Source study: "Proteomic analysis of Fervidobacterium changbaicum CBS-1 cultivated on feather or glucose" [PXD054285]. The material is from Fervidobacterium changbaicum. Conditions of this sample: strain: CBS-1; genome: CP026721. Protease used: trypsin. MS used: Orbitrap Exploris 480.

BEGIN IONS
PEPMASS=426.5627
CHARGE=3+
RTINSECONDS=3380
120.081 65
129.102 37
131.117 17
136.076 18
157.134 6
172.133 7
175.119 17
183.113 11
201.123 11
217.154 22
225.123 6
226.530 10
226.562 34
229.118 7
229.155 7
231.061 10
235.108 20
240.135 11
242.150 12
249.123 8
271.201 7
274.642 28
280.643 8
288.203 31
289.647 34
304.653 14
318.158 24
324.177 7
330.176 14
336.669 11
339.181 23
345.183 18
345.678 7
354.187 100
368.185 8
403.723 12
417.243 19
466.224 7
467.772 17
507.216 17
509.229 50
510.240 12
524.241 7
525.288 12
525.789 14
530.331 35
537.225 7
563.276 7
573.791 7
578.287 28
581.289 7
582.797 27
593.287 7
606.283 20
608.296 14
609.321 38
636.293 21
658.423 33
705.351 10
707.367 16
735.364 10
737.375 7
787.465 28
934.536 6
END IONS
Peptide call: LDDFEKIEIR (almost certain, 99%)
Formula: C57H92N14O19; Mass error: -0.0 ppm; Bond coverage: 9 of 9; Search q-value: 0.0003; Protein: Valine--tRNA ligase (valS, A0ABX5QU96); Location: 586-595; Taxon: Fervidobacterium changbaicum; Residues whose order the peaks leave open: none
Ion assignments: 175.119 = y1, 288.203 = y2, 417.243 = y3, 530.331 = y4, 658.423 = y5, 787.465 = y6, 934.536 = y7, 467.772 = y7^2, 525.288 = y8^2, 582.797 = y9^2, 229.118 = b2, 573.791 = y9-H2O^2, 201.123 = a2, 120.081 = imm. F, 525.789 = y8^2+i